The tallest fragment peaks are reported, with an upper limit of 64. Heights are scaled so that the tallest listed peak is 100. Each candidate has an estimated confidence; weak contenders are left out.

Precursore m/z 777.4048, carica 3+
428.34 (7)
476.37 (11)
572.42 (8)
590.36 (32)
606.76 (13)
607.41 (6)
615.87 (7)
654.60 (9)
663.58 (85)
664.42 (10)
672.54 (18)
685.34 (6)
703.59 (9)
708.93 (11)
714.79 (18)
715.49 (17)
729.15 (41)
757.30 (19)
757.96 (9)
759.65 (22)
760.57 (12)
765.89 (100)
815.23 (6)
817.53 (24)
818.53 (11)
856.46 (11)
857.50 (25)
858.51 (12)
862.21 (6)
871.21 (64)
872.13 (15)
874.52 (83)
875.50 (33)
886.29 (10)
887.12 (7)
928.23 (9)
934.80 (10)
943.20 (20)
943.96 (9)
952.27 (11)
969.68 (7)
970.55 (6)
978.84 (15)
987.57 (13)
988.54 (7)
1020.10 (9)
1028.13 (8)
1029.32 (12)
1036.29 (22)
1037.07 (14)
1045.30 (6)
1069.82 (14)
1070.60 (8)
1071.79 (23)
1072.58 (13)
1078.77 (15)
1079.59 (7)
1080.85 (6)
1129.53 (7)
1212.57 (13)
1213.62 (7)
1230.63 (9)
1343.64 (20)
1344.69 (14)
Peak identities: 476.37 y4, 590.36 y5 +N, 703.59 y6 +L, 817.53 y7 +N, 874.52 y8 +G, 987.57 y9 +L, 952.27 y17^2, 1045.30 y18^2 +W, 1080.85 y19^2 +A, 428.34 b4, 1129.53 b10, 1230.63 b11 +T, 615.87 b11^2, 1343.64 b12 +L, 672.54 b12^2, 729.15 b13^2 +L, 757.30 b14^2 +G, 871.21 b16^2 +NL, 928.23 b17^2 +N, 978.84 b18^2 +T, 1029.32 b19^2 +T, 1078.77 b20^2 +V, 572.42 y5-H2O, 685.34 y6-H2O, 856.46 y8-H2O, 857.50 y8-NH3, 943.20 y17-H2O^2, 1212.57 b11-H2O, 663.58 b12-H2O^2, 862.21 b16-H2O^2, 1020.10 b19-H2O^2, 1069.82 b20-H2O^2, 818.53 y7 isotope, 858.51 y8-NH3 isotope, 875.50 y8 isotope, 988.54 y9 isotope, 1344.69 b12 isotope
Proposed peptides:
#1 GIAWNTEDEITLLGNLNTTVR (99%)
Modified residues: none
Molecular formula: C101H164N28O35
Precursor mass error: +0.5 ppm
Cleavages seen: 14 of 20
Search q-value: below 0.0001

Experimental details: Species listed for the study: Bathymodiolus thermophilus and Bathymodiolus azoricus. Sample conditions: material: gill tissue. The proteins had been digested by trypsin. MS2 resolution: low (0.5 m/z tolerance).